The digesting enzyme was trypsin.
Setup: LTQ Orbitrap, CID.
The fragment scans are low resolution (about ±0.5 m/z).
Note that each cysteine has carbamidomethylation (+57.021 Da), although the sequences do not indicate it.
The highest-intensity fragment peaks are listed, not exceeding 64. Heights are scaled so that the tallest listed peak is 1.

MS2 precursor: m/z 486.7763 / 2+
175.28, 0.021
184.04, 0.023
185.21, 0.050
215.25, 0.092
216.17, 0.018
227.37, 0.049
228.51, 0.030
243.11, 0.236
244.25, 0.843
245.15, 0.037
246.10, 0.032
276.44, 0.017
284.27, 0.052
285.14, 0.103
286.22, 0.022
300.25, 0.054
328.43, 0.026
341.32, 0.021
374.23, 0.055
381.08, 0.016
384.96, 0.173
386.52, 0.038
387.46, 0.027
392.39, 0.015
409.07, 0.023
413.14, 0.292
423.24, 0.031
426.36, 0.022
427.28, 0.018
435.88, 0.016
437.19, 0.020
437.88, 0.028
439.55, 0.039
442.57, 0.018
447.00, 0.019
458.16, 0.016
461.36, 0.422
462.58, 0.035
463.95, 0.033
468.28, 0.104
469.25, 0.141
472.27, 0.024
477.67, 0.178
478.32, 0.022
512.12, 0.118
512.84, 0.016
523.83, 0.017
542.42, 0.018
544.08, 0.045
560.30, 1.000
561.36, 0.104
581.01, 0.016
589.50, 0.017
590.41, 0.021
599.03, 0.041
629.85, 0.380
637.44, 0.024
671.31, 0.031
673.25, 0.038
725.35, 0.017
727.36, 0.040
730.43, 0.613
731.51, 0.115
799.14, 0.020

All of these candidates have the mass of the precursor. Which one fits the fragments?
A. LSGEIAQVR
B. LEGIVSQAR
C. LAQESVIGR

LEGIVSQAR, labeled B.

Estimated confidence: confident
Explained peaks: y1 175.28 | a2 215.25 | b2 243.11 | b3 300.25 | y3 374.23 | b4 413.14 | y4 461.36 | precursor-H2O²⁺ 477.67 | b5 512.12 | y5 560.30 | y5 M+1 561.36 | y6 673.25 | b7 727.36 | y7 730.43 | y7 M+1 731.51